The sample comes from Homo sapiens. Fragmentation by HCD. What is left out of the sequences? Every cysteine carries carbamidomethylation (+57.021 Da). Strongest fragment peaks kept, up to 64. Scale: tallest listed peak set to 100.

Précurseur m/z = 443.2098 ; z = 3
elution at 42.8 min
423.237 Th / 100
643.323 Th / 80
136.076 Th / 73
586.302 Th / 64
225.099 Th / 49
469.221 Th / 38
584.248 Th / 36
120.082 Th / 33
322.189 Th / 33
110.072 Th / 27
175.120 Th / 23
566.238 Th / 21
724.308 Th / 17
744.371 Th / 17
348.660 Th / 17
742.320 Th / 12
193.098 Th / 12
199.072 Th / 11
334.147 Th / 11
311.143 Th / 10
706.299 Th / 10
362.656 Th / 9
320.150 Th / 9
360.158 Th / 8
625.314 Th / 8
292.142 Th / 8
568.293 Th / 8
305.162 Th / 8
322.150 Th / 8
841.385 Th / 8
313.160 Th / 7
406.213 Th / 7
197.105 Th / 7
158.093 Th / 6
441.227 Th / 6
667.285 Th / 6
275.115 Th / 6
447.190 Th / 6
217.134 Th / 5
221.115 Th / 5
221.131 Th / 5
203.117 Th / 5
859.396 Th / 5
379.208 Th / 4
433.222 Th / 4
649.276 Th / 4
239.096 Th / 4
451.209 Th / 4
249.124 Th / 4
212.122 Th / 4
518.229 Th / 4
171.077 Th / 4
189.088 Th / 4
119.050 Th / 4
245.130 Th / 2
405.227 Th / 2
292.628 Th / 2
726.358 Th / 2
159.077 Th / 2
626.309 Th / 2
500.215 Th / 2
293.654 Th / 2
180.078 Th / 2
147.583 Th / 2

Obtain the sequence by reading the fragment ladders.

Precursor neutral mass is 1326.608 Da (m/z 443.2098, charge state 3+).

y-ion ladder, read starting at the C-terminus, from H2O plus a proton (19.018):
y1 175.120: +156.102 = R
y2 322.189: +147.069 = F
y3 423.237: +101.048 = T
y4 586.302: +163.065 = Y
y5 643.323: +57.021 = G
y6 744.371: +101.048 = T
y7 859.396: +115.025 = D
Step from the last y ion to MH+: 468.22 = a stretch of undetermined residues

In the b series, reading runs from the N-terminus and begins at a proton (1.007):
b2 225.099: +224.092 = a gap (could be H + S, in either order)
b3 322.150: +97.051 = P
b4 469.221: +147.071 = F
b5 584.248: +115.027 = D
b7 742.320: +158.072 = a gap (could be A + S, or G + T, in either order)

From these steps alone: [gap 224.092]PFDTGYTFR.

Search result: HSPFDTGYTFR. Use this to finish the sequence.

Gap 224.092 -> HS (224.091)
Total: 1326.599 Da calculated, 1326.608 Da from the precursor.

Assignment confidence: 99%
What each peak is: Imm-H (110.072); Imm-F (120.082); Imm-Y (136.076); y1-NH3 (158.093); int TG (159.077); y1 (175.120); a2 (197.105); y3-H2O++ (203.117); y3++ (212.122); int PF-CO (217.134); int TF-CO (221.131); b2 (225.099); int PF (245.130); int TF (249.124); b5++ (292.628); y4++ (293.654); y2-NH3 (305.162); y5-H2O++ (313.160); b3 (322.150); y2 (322.189); b6-H2O++ (334.147); int PFD (360.158); b7-H2O++ (362.656); y3-H2O (405.227); y3-NH3 (406.213); y3 (423.237); a4 (441.227); int SPFD (447.190); b4-H2O (451.209); b4 (469.221); int PFDTG (518.229); b5-H2O (566.238); y4-H2O (568.293); b5 (584.248); y4 (586.302); y5-H2O (625.314); y5 (643.323); b6-H2O (667.285); b7-H2O (724.308); y6-H2O (726.358); b7 (742.320); y6 (744.371); y7-H2O (841.385); y7 (859.396)